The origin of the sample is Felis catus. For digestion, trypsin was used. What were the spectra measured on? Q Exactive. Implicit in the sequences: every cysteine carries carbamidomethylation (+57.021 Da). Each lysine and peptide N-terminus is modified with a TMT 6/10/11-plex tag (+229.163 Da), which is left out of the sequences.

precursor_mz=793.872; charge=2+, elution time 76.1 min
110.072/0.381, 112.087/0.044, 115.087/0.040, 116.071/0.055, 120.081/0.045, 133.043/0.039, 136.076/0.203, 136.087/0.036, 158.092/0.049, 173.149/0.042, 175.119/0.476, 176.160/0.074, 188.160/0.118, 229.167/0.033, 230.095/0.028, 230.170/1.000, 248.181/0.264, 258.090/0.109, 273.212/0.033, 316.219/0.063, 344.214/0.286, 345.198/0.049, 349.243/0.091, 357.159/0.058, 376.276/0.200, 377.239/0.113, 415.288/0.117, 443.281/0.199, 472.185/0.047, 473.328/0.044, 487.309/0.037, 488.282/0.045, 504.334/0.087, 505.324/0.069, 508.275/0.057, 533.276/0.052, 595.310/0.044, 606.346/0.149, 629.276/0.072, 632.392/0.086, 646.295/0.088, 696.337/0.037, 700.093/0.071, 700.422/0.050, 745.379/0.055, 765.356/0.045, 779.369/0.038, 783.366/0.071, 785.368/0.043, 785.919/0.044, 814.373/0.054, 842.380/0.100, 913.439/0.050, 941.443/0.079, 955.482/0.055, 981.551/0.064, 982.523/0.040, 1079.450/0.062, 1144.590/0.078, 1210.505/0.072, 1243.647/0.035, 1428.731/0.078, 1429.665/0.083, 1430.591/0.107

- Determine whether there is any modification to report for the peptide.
  None to report.

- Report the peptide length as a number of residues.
  Residue count: 11.

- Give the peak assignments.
  112.087: immonium R-NH3 | 120.081: immonium F | 133.043: immonium C(cam) | 158.092: y1-NH3 | 175.119: y1 | 230.170: cleaved tag | 349.243: a1 | 357.159: int. CVP | 377.239: b1 | 472.185: int. PCVD | 508.275: b2 | 595.310: b3 | 629.276: y5-NH3 | 646.295: y5 | 745.379: y6 | 785.368: prec-NH3^2+ | 842.380: b5 | 941.443: b6 | 1079.450: y9 | 1210.505: y10

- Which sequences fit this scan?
  FMSSCVPCVDR
How sure: very high
Other contenders: -

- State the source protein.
  Serotransferrin (TF, A0ABI7XZV6), residues 173 to 183.